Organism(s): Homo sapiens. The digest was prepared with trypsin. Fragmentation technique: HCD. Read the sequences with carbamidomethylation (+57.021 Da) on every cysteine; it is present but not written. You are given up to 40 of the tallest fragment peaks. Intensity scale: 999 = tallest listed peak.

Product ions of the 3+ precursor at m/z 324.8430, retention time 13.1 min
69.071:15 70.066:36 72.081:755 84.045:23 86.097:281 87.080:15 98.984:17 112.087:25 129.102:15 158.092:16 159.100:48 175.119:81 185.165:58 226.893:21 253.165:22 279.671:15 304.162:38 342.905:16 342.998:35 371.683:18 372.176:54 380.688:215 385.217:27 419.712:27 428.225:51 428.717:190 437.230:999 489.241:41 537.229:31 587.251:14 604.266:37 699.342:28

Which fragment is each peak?
72.081: Imm-V
84.045: Imm-E-18
86.097: Imm-L/I
112.087: Imm-R-17
158.092: y1-17
175.119: y1
185.165: a2
304.162: y2
371.683: y6-18^2
372.176: y6-17^2
380.688: y6^2
385.217: internal LRD
428.225: y7-18^2
428.717: y7-17^2
437.230: y7^2
489.241: y4
604.266: y5

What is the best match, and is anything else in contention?
VLRDGQER 90%

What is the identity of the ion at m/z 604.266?
m/z: 604.266 | Ion: y5 | Description: the last 5 residues (DGQER), charge 1+